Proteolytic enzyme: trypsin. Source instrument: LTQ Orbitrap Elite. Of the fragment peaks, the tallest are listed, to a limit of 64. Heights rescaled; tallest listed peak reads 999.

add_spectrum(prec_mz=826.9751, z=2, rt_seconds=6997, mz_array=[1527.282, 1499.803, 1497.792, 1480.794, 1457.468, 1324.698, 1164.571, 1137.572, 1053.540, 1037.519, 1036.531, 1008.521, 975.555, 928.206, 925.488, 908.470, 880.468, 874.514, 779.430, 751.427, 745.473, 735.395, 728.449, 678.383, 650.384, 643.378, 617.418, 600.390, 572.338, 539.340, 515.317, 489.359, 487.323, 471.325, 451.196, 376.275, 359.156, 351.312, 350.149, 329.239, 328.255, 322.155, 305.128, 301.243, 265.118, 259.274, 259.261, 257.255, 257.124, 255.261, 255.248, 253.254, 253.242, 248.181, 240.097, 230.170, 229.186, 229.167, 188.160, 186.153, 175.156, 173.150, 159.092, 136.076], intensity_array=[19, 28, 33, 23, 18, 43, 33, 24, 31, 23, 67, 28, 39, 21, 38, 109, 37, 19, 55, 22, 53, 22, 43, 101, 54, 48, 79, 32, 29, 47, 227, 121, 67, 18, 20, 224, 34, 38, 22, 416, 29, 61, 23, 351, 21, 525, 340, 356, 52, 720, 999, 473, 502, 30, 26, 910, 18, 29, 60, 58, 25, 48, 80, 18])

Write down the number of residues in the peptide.
9 residues.

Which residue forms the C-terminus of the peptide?
The residue is lysine (K).

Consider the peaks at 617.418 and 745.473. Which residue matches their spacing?
A gap of 128.055 fits glutamine (Q), residue mass 128.059.

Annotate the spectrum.
136.076 -> Imm-Y | 159.092 -> Imm-W | 230.170 -> intact tag | 301.243 -> a1 | 329.239 -> b1 | 359.156 -> int. TEQ | 376.275 -> y1 | 451.196 -> int. WYT | 487.323 -> a2 | 489.359 -> y2 | 515.317 -> b2 | 600.390 -> y3-NH3 | 617.418 -> y3 | 650.384 -> a3 | 678.383 -> b3 | 728.449 -> y4-NH3 | 745.473 -> y4 | 779.430 -> b4 | 874.514 -> y5 | 908.470 -> b5 | 975.555 -> y6 | 1036.531 -> b6 | 1164.571 -> b7 | 1324.698 -> y8

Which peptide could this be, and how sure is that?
{"[TMT6plex]-VWYTEQQIK[TMT6plex]": "very high, 99%"}

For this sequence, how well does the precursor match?
Compared with the calculated m/z (826.9742), the error amounts to +1.0 ppm.

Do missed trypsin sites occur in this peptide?
Count: 0.

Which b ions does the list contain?
b1, b2, b3, b4, b5, b6 and b7.